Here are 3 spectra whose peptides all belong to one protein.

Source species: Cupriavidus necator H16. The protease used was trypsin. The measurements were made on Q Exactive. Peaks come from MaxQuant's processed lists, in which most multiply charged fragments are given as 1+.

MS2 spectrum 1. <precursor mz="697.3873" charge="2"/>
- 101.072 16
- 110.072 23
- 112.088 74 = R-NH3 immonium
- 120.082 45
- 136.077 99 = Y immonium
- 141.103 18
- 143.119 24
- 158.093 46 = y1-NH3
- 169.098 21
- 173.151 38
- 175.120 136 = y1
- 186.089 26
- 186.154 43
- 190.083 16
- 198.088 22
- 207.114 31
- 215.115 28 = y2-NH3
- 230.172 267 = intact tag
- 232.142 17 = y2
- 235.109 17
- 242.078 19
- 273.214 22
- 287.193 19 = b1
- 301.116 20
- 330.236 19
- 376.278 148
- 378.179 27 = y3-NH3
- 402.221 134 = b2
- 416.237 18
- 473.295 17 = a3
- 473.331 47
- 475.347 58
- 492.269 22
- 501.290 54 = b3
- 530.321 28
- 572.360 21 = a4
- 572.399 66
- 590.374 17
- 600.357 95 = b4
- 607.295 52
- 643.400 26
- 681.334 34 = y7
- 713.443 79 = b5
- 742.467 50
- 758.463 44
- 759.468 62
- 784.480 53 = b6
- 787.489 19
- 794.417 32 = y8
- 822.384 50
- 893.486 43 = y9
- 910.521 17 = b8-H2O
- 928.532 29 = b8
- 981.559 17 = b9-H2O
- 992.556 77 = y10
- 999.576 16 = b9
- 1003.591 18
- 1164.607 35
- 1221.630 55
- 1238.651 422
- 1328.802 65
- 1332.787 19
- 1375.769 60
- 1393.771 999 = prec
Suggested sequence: [TMT6plex]-GDVVLAGSAYGR
Confidence: 0.99

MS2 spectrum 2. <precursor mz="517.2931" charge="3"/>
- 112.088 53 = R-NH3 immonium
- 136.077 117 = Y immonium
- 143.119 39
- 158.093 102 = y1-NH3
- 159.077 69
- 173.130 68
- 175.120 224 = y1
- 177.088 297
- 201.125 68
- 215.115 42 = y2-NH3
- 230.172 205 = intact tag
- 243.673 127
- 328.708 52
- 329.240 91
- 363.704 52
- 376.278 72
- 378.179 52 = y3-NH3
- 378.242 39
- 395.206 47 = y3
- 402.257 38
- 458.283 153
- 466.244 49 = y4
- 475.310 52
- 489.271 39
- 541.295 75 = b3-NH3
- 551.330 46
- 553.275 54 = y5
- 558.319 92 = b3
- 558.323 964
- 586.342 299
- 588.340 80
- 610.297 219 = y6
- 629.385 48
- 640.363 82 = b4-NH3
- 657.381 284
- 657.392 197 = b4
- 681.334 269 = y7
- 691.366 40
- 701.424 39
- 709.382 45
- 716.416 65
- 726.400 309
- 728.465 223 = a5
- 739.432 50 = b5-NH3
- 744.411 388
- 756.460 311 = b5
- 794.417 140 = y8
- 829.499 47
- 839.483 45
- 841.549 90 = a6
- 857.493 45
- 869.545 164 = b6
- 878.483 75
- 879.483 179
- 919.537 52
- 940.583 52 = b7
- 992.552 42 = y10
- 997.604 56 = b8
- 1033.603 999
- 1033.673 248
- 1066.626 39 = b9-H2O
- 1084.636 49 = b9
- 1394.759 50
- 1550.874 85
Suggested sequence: [TMT6plex]-RGDVVLAGSAYGR
Confidence: 0.99

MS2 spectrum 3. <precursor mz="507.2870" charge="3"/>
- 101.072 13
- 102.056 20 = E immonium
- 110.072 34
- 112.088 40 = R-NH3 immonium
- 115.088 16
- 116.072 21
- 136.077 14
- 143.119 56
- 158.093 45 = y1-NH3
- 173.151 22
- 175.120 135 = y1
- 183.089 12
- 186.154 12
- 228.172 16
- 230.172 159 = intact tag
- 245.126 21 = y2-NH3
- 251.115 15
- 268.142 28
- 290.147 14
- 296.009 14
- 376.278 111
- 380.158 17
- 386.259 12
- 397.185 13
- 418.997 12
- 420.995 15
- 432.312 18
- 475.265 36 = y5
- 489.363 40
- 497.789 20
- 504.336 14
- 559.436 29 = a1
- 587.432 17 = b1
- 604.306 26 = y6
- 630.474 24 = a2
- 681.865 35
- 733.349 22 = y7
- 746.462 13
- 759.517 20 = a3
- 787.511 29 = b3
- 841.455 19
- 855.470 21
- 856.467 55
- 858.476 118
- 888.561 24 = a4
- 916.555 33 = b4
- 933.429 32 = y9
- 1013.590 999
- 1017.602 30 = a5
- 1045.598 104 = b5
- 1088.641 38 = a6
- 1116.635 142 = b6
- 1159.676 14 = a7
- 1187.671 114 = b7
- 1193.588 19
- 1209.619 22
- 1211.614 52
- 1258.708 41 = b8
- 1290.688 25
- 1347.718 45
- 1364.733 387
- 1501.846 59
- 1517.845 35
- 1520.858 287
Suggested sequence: [TMT6plex]-K[TMT6plex]AEEEAAASR
Confidence: 0.99

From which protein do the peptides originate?
Translation initiation factor IF-2 (infB, Q0K9B9).

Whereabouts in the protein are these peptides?
KAEEEAAASR (180-189), RGDVVLAGSAYGR (666-678), GDVVLAGSAYGR (667-678).

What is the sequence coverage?
The protein has 962 residues and they cover 23 of them (2%).